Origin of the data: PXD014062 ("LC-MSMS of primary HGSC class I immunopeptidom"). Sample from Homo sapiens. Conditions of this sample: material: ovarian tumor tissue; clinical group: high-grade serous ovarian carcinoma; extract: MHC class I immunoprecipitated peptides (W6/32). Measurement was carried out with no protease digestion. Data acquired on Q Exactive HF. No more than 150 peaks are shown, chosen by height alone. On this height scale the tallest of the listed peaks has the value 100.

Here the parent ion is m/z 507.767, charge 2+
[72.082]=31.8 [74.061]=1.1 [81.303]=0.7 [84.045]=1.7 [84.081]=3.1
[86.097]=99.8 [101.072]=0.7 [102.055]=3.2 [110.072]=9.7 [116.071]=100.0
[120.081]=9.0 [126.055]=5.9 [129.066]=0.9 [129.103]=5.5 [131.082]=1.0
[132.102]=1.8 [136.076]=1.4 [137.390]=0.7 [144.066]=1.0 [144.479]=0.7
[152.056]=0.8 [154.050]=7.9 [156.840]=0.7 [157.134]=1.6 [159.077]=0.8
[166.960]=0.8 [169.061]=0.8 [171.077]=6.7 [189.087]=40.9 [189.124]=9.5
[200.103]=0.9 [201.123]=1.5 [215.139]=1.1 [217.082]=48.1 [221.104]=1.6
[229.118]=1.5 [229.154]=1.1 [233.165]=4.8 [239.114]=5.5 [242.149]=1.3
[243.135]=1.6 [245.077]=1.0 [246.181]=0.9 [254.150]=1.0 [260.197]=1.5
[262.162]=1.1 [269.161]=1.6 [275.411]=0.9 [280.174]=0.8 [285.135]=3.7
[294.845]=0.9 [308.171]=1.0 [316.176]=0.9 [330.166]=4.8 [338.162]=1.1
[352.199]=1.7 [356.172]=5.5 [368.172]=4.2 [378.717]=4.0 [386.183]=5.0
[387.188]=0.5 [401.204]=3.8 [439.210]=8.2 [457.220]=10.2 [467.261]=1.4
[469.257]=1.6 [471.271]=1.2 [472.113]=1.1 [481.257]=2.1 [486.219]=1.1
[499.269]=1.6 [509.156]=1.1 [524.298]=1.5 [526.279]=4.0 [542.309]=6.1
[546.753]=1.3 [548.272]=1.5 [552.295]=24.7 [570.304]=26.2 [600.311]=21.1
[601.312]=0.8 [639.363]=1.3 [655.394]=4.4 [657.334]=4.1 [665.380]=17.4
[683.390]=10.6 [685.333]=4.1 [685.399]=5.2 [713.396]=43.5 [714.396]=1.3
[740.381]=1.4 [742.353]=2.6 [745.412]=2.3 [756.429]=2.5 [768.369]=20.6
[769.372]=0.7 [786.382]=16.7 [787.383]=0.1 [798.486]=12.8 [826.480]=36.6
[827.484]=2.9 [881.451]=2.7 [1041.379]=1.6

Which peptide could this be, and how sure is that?
1. SEIAFHTIP (prob. 0.99)

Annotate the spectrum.
- y1, 116.071
- immonium L/I, 86.097
- b2, 217.082
- a2, 189.087
- b7-H2O, 768.369
- b7, 786.382
- int(AFHT), 457.220
- immonium H, 110.072
- immonium F, 120.081
- int(AFH), 356.172
- int(HT), 239.114
- int(FHT), 386.183
- b3, 330.166
- int(FHT-H2O), 368.172
- b6, 685.333
- a6, 657.334
- b4, 401.204
- int(FH), 285.135
- immonium E, 102.055
- b8-H2O, 881.451
- int(HTI), 352.199
- immonium E-H2O, 84.045
- int(IAFH), 469.257
- int(EI), 243.135
- int(FHTI), 499.269
- int(HT-H2O), 221.104
- b5, 548.272
- y4, 467.261
- immonium T, 74.061
- y2, 229.154
- int(TI), 215.139
- b7-H2O M+1, 769.372
- int(FHT) M+1, 387.188
- b7 M+1, 787.383

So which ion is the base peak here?
m/z 116.071 is labelled y1, which refers to the last residue (P), charge 1+.